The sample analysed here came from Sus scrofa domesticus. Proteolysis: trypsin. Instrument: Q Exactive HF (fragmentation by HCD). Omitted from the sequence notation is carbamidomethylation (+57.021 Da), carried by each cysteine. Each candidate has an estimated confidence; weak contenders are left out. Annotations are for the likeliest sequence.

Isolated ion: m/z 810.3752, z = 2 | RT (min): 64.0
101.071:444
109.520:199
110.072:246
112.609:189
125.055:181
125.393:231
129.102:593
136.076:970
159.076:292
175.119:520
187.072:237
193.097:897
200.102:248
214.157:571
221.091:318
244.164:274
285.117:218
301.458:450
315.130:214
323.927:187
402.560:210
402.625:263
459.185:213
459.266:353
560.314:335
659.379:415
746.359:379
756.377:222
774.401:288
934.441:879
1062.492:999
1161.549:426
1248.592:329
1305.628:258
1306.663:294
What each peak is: 175.12 [y1 +R] | 459.27 [y4 +GQV] | 560.31 [y5 +T] | 659.38 [y6 +V] | 774.40 [y7 +D] | 934.44 [y8 +C] | 1062.49 [y9 +Q] | 1161.55 [y10 +V] | 1248.59 [y11 +S] | 1305.63 [y12 +G] | 187.07 [b2 +DA] | 315.13 [b3 +Q] | 459.19 [b5 +GS] | 159.08 [a2] | 200.10 [int(AQ)] | 101.07 [imm(Q)]
Call: DAQGSVQCDVTGQVR, high, 99%
Elemental formula: C63H106N22O26S
Precursor error: -0.7 ppm
Cleavages seen: 11 of 14
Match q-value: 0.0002
Order taken from the database: D1-A2, G12-V14